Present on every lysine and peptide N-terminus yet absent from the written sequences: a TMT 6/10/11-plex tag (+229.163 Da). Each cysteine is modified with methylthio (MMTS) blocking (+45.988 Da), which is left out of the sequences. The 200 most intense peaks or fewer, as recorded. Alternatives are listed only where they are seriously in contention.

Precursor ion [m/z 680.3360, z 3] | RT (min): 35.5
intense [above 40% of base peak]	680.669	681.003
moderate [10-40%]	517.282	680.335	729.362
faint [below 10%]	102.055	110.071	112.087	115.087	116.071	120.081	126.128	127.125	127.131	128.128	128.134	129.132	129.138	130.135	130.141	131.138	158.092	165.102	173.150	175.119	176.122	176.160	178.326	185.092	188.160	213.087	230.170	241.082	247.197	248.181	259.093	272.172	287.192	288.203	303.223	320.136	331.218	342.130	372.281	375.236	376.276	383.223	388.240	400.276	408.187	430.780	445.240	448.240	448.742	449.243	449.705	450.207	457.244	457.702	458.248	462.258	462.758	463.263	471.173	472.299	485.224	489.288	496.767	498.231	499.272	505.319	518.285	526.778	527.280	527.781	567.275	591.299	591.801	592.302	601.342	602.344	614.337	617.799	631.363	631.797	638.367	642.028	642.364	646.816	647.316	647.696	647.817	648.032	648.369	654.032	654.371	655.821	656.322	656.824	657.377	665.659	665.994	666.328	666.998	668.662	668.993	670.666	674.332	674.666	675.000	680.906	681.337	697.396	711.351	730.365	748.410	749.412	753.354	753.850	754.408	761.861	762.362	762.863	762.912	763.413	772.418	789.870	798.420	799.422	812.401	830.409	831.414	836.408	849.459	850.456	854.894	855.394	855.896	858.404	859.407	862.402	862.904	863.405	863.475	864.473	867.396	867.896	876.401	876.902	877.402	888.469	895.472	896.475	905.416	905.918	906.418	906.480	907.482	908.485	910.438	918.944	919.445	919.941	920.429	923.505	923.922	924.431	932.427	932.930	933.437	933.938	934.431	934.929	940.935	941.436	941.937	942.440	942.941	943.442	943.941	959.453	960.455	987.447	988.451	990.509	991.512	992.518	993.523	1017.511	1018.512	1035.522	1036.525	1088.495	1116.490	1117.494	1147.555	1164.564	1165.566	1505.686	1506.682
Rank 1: TGEPDEEEGTFRSSIR
How sure: firm
Molecular formula: C82[13C]4H136N23[15N]O33 | Calculated monoisotopic mass: 2037.9806 Da | Precursor error: +2.7 ppm | Matched intensity: 45% | Bond coverage: 12 of 15 | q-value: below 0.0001 | Organism: Mus musculus
Peak assignments: 102.055: Imm-E; 112.087: Imm-R-17; 120.081: Imm-F; 126.128: tag reporter; 127.125: tag reporter; 127.131: tag reporter; 128.128: tag reporter; 128.134: tag reporter; 129.132: tag reporter; 129.138: tag reporter; 130.135: tag reporter; 130.141: tag reporter; 131.138: tag reporter; 158.092: y(1)-17; 175.119: y(1); 176.122: y(1) 13C; 185.092: internal PD-28; 213.087: internal PD; 230.170: whole tag; 241.082: internal EE-18; 259.093: internal EE; 288.203: y(2); 303.223: a(1); 331.218: b(1); 342.130: internal EPD; 375.236: y(3); 383.223: y(6)^2+; 388.240: b(2); 445.240: y(4)-17; 471.173: internal EPDE; 489.288: a(3); 499.272: b(3)-18; 517.282: b(3); 518.285: b(3) 13C; 526.778: y(9)^2+; 527.280: y(9)^2+ 13C; 527.781: y(9)^2+ 13C2; 591.299: y(10)^2+; 591.801: y(10)^2+ 13C; 592.302: y(10)^2+ 13C2; 601.342: y(5)-17; 602.344: y(5)-17 13C; 614.337: b(4); 646.816: y(11)-18^2+; 647.316: y(11)-18^2+ 13C; 647.817: y(11)-18^2+ 13C2; 655.821: y(11)^2+; 656.322: y(11)^2+ 13C; 656.824: y(11)^2+ 13C2; 674.332: precursor-18^3+; 674.666: precursor-17^3+; 675.000: precursor-17^3+ 13C; 680.335: precursor^3+; 711.351: b(5)-18; 729.362: b(5); 730.365: b(5) 13C; 748.410: y(6)-17; 749.412: y(6)-17 13C; 753.354: y(13)-17^2+; 753.850: y(13)-17^2+ 13C; 761.861: y(13)^2+; 762.362: y(13)^2+ 13C; 762.863: y(13)^2+ 13C2; 830.409: a(6); 831.414: a(6) 13C; 849.459: y(7)-17; 850.456: y(7)-17 13C; 854.894: y(15)^2+; 855.394: y(15)^2+ 13C; 855.896: y(15)^2+ 13C2; 858.404: b(6); 859.407: b(6) 13C; 867.396: b(14)-18^2+; 867.896: b(14)-18^2+ 13C; 876.401: b(14)^2+; 876.902: b(14)^2+ 13C; 877.402: b(14)^2+ 13C2; 906.480: y(8)-17; 907.482: y(8)-17 13C; 908.485: y(8)-17 13C2; 923.505: y(8); 959.453: a(7); 960.455: a(7) 13C; 987.447: b(7); 988.451: b(7) 13C; 1035.522: y(9)-17; 1036.525: y(9)-17 13C; 1088.495: a(8); 1116.490: b(8); 1117.494: b(8) 13C; 1164.564: y(10)-17; 1165.566: y(10)-17 13C; 1505.686: y(13)-17; 1506.682: y(13)-17 13C

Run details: The sample was sourced from Mus musculus. Recorded for this sample: strain: C57BL/6J; material: quadriceps muscle; extract: TiO2 phosphopeptide enrichment (acetyl-lysine flow-through); sex: male; mixed groups: young, aged, aged + Corylin, pooled reference. Protein cleavage by trypsin. Run on Orbitrap Fusion Lumos.